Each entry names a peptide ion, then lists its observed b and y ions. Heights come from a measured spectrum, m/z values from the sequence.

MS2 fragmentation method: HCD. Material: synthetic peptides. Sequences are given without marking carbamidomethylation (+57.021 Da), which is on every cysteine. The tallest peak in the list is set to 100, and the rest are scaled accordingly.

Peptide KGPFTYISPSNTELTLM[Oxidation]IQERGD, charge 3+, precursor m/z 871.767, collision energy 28
864.388:100 <y7>, 1078.520:98 <y9>, 604.269:96 <y5>, 894.472:92 <b8>, 647.327:91 <b12(2+)>, 717.353:81 <y6>, 807.440:72 <b7>, 476.210:56 <y4>
977.472:55 <y8>, 711.849:46 <b13(2+)>, 347.167:45 <y3>, 860.415:41 <y15(2+)>, 1191.604:39 <y10>, 818.914:37 <b15(2+)>, 1192.600:37 <b11>, 694.356:22 <b6>
489.240:20 <y8(2+)>, 596.306:18 <y10(2+)>, 768.372:18 <y13(2+)>, 768.391:18 <b14(2+)>, 539.763:18 <y9(2+)>, 1293.647:13 <b12>, 711.351:11 <y12(2+)>, 596.803:11 <b11(2+)>
430.245:8 <b4>

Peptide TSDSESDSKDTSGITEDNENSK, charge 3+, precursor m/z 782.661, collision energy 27
936.391:100 <y8>, 835.343:44 <y7>, 706.300:39 <y6>, 1079.449:34 <y20(2+)>, 937.375:33 <b9>, 468.699:29 <y8(2+)>, 189.087:28 <b2>, 1297.503:27 <b13>
913.898:21 <y17(2+)>, 978.419:15 <y18(2+)>, 1021.935:13 <y19(2+)>, 756.321:13 <b15(2+)>, 591.273:13 <y5>, 649.255:13 <b13(2+)>, 812.868:12 <y15(2+)>, 304.114:9 <b3>
1410.587:8 <b14>, 705.797:8 <b14(2+)>, 1106.496:8 <y10>, 870.382:7 <y16(2+)>, 348.188:7 <y3>, 391.146:7 <b4>, 469.191:7 <b9(2+)>, 1049.475:6 <y9>
1153.449:6 <b11>, 1240.481:6 <b12>, 1193.528:6 <y11>, 769.352:5 <y14(2+)>, 520.189:5 <b5>, 820.842:4 <b16(2+)>, 147.113:3 <y1>

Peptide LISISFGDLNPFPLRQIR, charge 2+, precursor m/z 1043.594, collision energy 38
627.378:100 <y10(2+)>, 175.119:36 <y1>, 314.207:27 <b3>, 227.175:24 <b2>, 1026.621:11 <y8>, 930.510:9 <y16(2+)>, 416.262:5 <y3>, 886.994:5 <y15(2+)>
782.500:5 <y6>, 786.936:4 <y13(2+)>, 830.452:4 <y14(2+)>, 1253.748:4 <y10>, 572.363:3 <y4>, 570.835:3 <y9(2+)>, 514.324:3 <b5>

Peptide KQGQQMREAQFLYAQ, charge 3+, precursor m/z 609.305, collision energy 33
147.076:100 <y1>, 666.828:42 <b11(2+)>, 218.114:37 <y2>, 723.370:31 <b12(2+)>, 593.293:27 <b10(2+)>, 804.901:7 <b13(2+)>, 529.264:5 <b9(2+)>, 840.420:4 <b14(2+)>
840.425:4 <y7>, 381.177:4 <y3>, 257.161:2 <b2>, 1057.521:2 <b9>, 1185.579:1 <b10>, 493.745:1 <b8(2+)>, 769.388:1 <y6>, 494.261:1 <y4>
442.241:1 <b4>

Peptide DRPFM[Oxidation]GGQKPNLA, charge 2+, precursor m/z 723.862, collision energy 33
414.235:100 <y4>, 272.135:52 <b2>, 1033.488:46 <b9>, 905.393:44 <b8>, 565.774:22 <b10(2+)>, 679.338:20 <b12(2+)>, 622.796:16 <b11(2+)>, 666.348:16 <y12(2+)>
663.292:15 <b5>, 516.257:13 <b4>, 542.330:12 <y5>, 777.335:10 <b7>, 317.182:10 <y3>, 203.139:9 <y2>, 588.298:6 <y11(2+)>, 720.313:5 <b6>
517.248:5 <b9(2+)>, 784.431:4 <y8>, 1175.588:3 <y11>, 389.171:2 <b7(2+)>, 360.660:2 <b6(2+)>, 727.410:2 <y7>, 453.200:2 <b8(2+)>, 931.467:2 <y9>
1130.541:2 <b10>

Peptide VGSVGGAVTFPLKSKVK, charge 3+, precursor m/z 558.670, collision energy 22
666.406:100 <y13(2+)>, 787.967:41 <y16(2+)>, 759.456:30 <y15(2+)>, 637.895:19 <y12(2+)>, 715.940:17 <y14(2+)>, 157.097:13 <b2>, 244.129:10 <b3>, 343.198:7 <b4>
573.866:5 <y10(2+)>, 609.384:3 <y11(2+)>, 524.332:2 <y9(2+)>, 400.219:2 <b5>, 400.274:2 <y7(2+)>, 799.540:2 <y7>, 147.113:1 <y1>, 528.278:1 <b7>
1047.656:1 <y9>, 246.181:1 <y2>, 946.608:1 <y8>, 714.914:1 <b15(2+)>, 461.308:1 <y4>, 764.448:1 <b16(2+)>, 728.394:1 <b9>, 627.346:1 <b8>
589.403:1 <y5>

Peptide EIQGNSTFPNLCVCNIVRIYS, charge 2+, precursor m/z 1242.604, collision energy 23
1607.803:100 <y13>, 538.298:25 <y4>, 1283.624:24 <y10>, 1754.872:18 <y14>, 1108.551:18 <b19(2+)>, 877.405:18 <b8>, 1024.524:16 <y8>, 1190.083:14 <b20(2+)>
637.367:12 <y5>, 1121.541:10 <y19(2+)>, 1123.593:10 <y9>, 542.257:9 <b5>, 1057.511:8 <y18(2+)>, 1855.919:8 <y15>, 371.193:7 <b3>, 730.337:7 <b7>
1942.951:7 <y16>, 1052.009:6 <b18(2+)>, 1201.585:6 <b11>, 1396.708:6 <y11>, 629.289:5 <b6>, 804.405:5 <y13(2+)>, 750.451:5 <y6>, 877.939:4 <y14(2+)>
864.494:3 <y7>, 1510.750:3 <y12>, 1088.501:3 <b10>, 1029.001:3 <y17(2+)>

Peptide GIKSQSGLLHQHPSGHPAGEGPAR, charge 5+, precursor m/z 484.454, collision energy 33
586.294:100 <y6>, 377.696:89 <y8(2+)>, 754.384:66 <y8>, 378.188:57 <y12(3+)>, 657.331:49 <y7>, 566.778:45 <y12(2+)>, 400.230:45 <y4>, 512.247:25 <y15(3+)>
658.352:23 <b7>, 549.941:22 <y16(3+)>, 606.643:17 <y18(3+)>, 635.654:15 <y19(3+)>, 518.252:15 <y11(2+)>, 171.113:13 <b2>, 635.308:12 <y13(2+)>, 175.119:11 <y1>
529.273:11 <y5>, 555.625:11 <b16(3+)>, 643.852:10 <b12(2+)>, 767.867:9 <y15(2+)>, 343.209:8 <y3>, 446.225:7 <y9(2+)>, 1132.549:7 <y12>, 514.298:6 <b5>
699.337:6 <y14(2+)>, 707.351:6 <y21(3+)>, 764.405:6 <b15(2+)>, 587.636:5 <y17(3+)>, 246.156:5 <y2>, 386.240:5 <b4>, 771.436:4 <b8>, 172.108:4 <y3(2+)>
587.976:4 <b17(3+)>, 474.736:3 <y10(2+)>, 1035.497:3 <y11>, 299.208:3 <b3>, 511.293:2 <b10(2+)>, 200.619:2 <y4(2+)>

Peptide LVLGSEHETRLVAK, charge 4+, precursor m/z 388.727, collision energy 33
613.828:100 <y11(2+)>, 477.280:40 <y8(2+)>, 147.113:39 <y1>, 585.317:22 <y10(2+)>, 409.554:19 <y11(3+)>, 670.370:18 <y12(2+)>, 213.160:15 <b2>, 218.150:13 <y2>
447.249:11 <y12(3+)>, 816.494:11 <y7>, 344.229:9 <y6(2+)>, 687.451:9 <y6>, 541.801:8 <y9(2+)>, 561.799:5 <b10(2+)>, 953.553:4 <y8>, 318.522:4 <y8(3+)>
159.113:3 <y3(2+)>

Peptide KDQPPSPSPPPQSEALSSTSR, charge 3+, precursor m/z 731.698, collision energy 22
678.841:100 <y13(2+)>, 911.453:54 <y18(2+)>, 837.410:32 <b8>, 537.263:29 <y5>, 772.373:26 <b15(2+)>, 372.188:24 <b3>, 650.347:20 <y6>, 721.384:18 <y7>
770.884:17 <y15(2+)>, 937.458:16 <y9>, 630.315:15 <y12(2+)>, 244.129:14 <b2>, 653.325:13 <b6>, 450.231:12 <y4>, 628.817:12 <b12(2+)>, 828.915:12 <b16(2+)>
736.854:11 <b14(2+)>, 1162.570:9 <y11>, 850.427:9 <y8>, 722.357:9 <y14(2+)>, 516.261:8 <b10(2+)>, 862.926:7 <y17(2+)>, 975.482:6 <y19(2+)>, 672.333:6 <b13(2+)>
1259.623:5 <y12>, 872.431:5 <b17(2+)>, 814.400:4 <y16(2+)>, 1256.627:3 <b12>, 469.233:3 <y9(2+)>, 469.241:3 <b4>, 581.789:3 <y11(2+)>, 363.199:3 <y3>
966.471:3 <b19(2+)>, 1065.517:2 <y10>, 262.151:2 <y2>, 564.788:2 <b11(2+)>, 467.735:2 <b9(2+)>, 175.119:1 <y1>

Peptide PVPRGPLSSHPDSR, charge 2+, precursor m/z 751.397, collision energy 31
262.151:100 <y2>, 1240.643:74 <b12>, 653.337:20 <y12(2+)>, 1052.512:11 <y10>, 1028.564:10 <b10>, 175.119:6 <y1>, 474.231:6 <y4>, 450.282:6 <b4>
620.825:5 <b12(2+)>, 197.128:3 <b2>, 785.354:3 <y7>, 995.490:2 <y9>, 611.290:2 <y5>

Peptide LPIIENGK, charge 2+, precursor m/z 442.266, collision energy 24
385.724:100 <y7(2+)>, 673.388:25 <y6>, 560.304:17 <y5>, 211.144:16 <b2>, 770.441:15 <y7>, 147.113:9 <y1>, 447.220:6 <y4>, 324.228:5 <b3>
337.198:4 <y6(2+)>

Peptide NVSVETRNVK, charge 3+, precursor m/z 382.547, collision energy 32
746.416:100 <y6>, 466.762:61 <y8(2+)>, 373.711:55 <y6(2+)>, 617.373:49 <y5>, 147.113:48 <y1>, 309.190:43 <y5(2+)>, 423.246:39 <y7(2+)>, 214.119:13 <b2>
786.410:10 <b7>, 845.484:8 <y7>, 932.516:7 <y8>, 246.181:6 <y2>, 516.325:5 <y4>, 360.224:4 <y3>, 258.666:3 <y4(2+)>